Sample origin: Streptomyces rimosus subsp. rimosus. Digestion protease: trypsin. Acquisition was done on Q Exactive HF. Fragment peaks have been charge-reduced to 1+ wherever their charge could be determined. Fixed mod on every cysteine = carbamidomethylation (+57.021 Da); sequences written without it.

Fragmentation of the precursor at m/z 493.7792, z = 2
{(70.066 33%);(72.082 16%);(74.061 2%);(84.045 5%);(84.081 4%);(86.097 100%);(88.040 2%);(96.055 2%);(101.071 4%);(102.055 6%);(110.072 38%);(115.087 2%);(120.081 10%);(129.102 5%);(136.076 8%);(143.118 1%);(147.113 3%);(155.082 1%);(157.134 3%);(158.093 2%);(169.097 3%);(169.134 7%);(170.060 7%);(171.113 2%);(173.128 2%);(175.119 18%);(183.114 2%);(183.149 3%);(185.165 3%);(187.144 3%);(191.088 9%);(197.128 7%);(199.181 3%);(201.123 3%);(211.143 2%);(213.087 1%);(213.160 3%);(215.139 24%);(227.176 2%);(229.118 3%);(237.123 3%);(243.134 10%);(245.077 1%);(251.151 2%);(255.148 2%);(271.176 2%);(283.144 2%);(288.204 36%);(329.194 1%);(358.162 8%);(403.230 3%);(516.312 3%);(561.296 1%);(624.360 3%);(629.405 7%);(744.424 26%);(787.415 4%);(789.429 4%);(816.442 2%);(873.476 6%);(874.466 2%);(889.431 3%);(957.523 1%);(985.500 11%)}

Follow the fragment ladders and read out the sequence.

A precursor at m/z 493.7792 with charge 2+ means a neutral mass of 985.544 Da.

y ladder, read from the C-terminal end, beginning with water plus a proton (19.018):
y1 175.119: +156.101 = R
y2 288.204: +113.085 = L/I
y3 403.230: +115.026 = D
y4 516.312: +113.082 = L/I
y5 629.405: +113.093 = L/I
y6 744.424: +115.019 = D
y7 873.476: +129.052 = E
Spacing between the final y ion and MH+: 113.08 = L/I

b series, reading in from the N-terminus, initial value a proton (1.007):
b2 243.134: +242.127 = tentatively E + L/I, or K + N, order unknown
b3 358.162: +115.028 = D

Sequence matched: LEDLLDLR (theoretical mass 985.544 Da). Telling L from I takes more than these masses.

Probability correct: 99%
Assignments: 86.097 [imm(L/I)], 288.204 [y2], 744.424 [y6], 215.139 [a2], 175.119 [y1], 243.134 [b2], 358.162 [b3], 629.405 [y5], 102.055 [imm(E)], 873.476 [y7], 84.045 [imm(E-H2O)], 201.123 [int DL-CO], 229.118 [int DL], 403.230 [y3], 516.312 [y4], 199.181 [int LL-CO], 88.040 [imm(D)], 271.176 [y2-NH3], 158.093 [y1-NH3], 227.176 [int LL], 245.077 [int ED]